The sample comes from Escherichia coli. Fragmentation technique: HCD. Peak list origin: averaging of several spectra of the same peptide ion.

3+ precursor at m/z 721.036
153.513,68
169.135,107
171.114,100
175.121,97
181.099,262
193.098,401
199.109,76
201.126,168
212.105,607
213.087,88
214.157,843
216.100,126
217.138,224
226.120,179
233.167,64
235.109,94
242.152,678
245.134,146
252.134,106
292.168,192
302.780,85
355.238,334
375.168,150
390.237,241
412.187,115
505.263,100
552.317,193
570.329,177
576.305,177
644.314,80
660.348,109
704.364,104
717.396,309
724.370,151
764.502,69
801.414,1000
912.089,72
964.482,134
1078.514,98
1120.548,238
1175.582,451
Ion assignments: 171.114 is int PT-CO; 181.099 is int PT-H2O; 199.109 is int PT; 201.126 is int LS; 212.105 is int PN; 214.157 is a(2)+; 216.100 is int SQ; 217.138 is int FP-CO; 226.120 is int PQ; 242.152 is b(2)+; 245.134 is int FP; 355.238 is b(3)+; 375.168 is int PNY; 390.237 is y(4)+; 412.187 is int PQAD; 505.263 is y(5)+; 552.317 is b(5)-H2O+; 570.329 is b(5)+; 576.305 is y(6)+; 644.314 is int PTAPNY; 704.364 is y(7)+; 717.396 is b(6)+; 801.414 is y(8)+; 964.482 is y(9)+; 1078.514 is y(10)+; 1175.582 is y(11)+
Likeliest peptide: (cam)-ALLSQFPTAPNYPQADGSVK (secure, 99%)
PTMs: carbamidomethylation on the N-terminus; Chemical formula: C97H149N25O31; Monoisotopic mass: 2160.0851 Da; Explained intensity: 78%; Bonds covered: 12 of 19; Order not shown by the fragments: A1-L2, S4-Q5, P7-A9, G17-K20